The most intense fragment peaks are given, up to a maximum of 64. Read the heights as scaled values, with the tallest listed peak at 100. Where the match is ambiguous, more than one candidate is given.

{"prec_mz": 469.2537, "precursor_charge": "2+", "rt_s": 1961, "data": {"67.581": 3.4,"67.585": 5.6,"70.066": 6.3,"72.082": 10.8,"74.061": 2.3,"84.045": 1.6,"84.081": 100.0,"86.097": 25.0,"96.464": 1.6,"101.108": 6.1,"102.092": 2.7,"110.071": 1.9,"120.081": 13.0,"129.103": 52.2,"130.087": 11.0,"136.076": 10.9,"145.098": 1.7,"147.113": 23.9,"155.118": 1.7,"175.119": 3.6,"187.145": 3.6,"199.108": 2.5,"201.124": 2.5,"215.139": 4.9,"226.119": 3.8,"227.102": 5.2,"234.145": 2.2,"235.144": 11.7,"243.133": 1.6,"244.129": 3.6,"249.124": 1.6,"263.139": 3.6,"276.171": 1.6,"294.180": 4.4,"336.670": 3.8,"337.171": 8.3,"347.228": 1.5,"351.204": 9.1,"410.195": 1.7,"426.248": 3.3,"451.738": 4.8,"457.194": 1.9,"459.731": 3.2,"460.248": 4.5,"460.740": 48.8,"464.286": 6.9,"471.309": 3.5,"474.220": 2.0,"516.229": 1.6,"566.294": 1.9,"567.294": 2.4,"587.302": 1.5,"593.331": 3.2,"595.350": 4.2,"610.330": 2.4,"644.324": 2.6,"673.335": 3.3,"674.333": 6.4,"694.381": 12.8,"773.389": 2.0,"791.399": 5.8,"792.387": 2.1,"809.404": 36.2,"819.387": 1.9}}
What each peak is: 74.061 -> immonium T | 84.045 -> immonium E-H2O | 84.081 -> immonium K-NH3 | 86.097 -> immonium L/I | 101.108 -> a1+ | 120.081 -> immonium F | 129.103 -> y1-H2O+ | 130.087 -> y1-NH3+ | 147.113 -> y1+ | 215.139 -> EL-CO internal | 226.119 -> b2-H2O+ | 227.102 -> b2-NH3+ | 243.133 -> EL internal | 244.129 -> b2+ | 276.171 -> y2-H2O+ | 294.180 -> y2+ | 351.204 -> y3+ | 457.194 -> b4-NH3+ | 460.248 -> p-H2O++ | 460.740 -> p-NH3++ | 464.286 -> y4+ | 474.220 -> b4+ | 587.302 -> b5+ | 593.331 -> y5+ | 644.324 -> b6+ | 694.381 -> y6+ | 773.389 -> b7-H2O+ | 791.399 -> b7+ | 792.387 -> y7-NH3+ | 809.404 -> y7+
Candidate sequences:
1) KDTELGFK	near certain, 99%
Formula: C42H68N10O14
Monoisotopic mass: 936.4916 Da
Precursor error: +1.3 ppm
Matched intensity: 75%
Bond coverage: 7 of 7
Protein match: Fibronectin type-III domain-containing protein (WBGene00107389, A0A8R1UDF7)
Location: 3021-3028
Organism: Pristionchus pacificus
Neutral mass: 936.493 Da

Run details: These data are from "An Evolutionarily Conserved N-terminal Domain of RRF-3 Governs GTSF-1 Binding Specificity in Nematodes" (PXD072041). The study covers Caenorhabditis briggsae and Pristionchus pacificus. Proteolytic enzyme: trypsin. The mass spectrometer used was Q Exactive Plus, with HCD as the fragmentation method.